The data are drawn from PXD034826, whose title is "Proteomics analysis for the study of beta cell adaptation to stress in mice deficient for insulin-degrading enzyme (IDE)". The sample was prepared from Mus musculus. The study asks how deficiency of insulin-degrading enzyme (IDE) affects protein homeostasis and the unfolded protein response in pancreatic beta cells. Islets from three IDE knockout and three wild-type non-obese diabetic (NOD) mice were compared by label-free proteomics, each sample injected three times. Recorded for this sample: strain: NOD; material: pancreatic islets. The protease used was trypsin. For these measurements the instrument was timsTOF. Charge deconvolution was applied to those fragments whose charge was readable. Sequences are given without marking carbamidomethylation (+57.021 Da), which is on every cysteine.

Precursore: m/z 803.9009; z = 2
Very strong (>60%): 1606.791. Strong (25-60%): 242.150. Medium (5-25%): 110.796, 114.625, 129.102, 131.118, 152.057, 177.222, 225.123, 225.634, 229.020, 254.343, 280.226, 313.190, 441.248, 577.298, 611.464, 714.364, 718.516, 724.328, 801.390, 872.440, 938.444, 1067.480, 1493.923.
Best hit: LQAQVEHSHSSQQK
Match confidence: 99%
Modifications: none | Calculated mass: 1605.7859 Da | Share of listed intensity explained: 41% | Cleavages seen: 8 of 13 | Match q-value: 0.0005
Peak annotations:
- 577.298: y5
- 714.364: y6
- 801.390: y7
- 938.444: y8
- 1067.480: y9
- 242.150: b2
- 313.190: b3
- 441.248: b4
- 129.102: y1-H2O
- 225.123: b2-NH3